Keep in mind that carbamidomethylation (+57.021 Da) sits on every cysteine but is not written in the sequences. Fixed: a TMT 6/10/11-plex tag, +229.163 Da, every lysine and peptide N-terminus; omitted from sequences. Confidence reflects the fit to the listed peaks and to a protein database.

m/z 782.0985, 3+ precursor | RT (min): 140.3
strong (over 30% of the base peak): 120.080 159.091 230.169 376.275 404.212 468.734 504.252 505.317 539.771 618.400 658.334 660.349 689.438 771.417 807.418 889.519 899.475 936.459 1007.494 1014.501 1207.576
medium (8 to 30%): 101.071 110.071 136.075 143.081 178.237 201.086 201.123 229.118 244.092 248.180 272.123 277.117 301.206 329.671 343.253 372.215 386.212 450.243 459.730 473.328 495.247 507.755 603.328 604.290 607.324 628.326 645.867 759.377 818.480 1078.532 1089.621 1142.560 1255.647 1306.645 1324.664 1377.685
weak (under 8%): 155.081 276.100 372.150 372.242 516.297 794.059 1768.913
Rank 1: GQQDIQDQLSLAEALEK, 99%
Calculated mass: 2343.2687 Da; Mass error: +2.1 ppm; Matched intensity: 39%; Bond coverage: 12 of 16; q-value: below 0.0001; Protein: Interferon-induced GTP-binding protein Mx1 (MX1, A0ABI7XYM1); Species: Felis catus; Order taken from the database: G1-D4, S10-L11
Peak identities:
- 101.071: imm. Q
- 230.169: cleaved tag
- 272.123: internal AEA
- 372.150: internal QQD
- 376.275: y1
- 505.317: y2
- 618.400: y3
- 658.334: b4
- 689.438: y4
- 771.417: b5
- 818.480: y5
- 889.519: y6
- 899.475: b6
- 1014.501: b7
- 1142.560: b8
- 1255.647: b9
- 1324.664: b10-H2O

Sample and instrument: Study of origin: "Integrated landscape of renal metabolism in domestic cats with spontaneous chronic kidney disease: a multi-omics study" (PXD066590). Sample from Felis catus. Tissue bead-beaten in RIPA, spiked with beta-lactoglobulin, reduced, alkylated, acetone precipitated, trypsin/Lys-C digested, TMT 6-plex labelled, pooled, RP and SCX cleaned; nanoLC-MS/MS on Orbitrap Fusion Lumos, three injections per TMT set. Sample conditions: material: kidney cortex. enzyme=trypsin. The spectra were recorded on Orbitrap Fusion Lumos.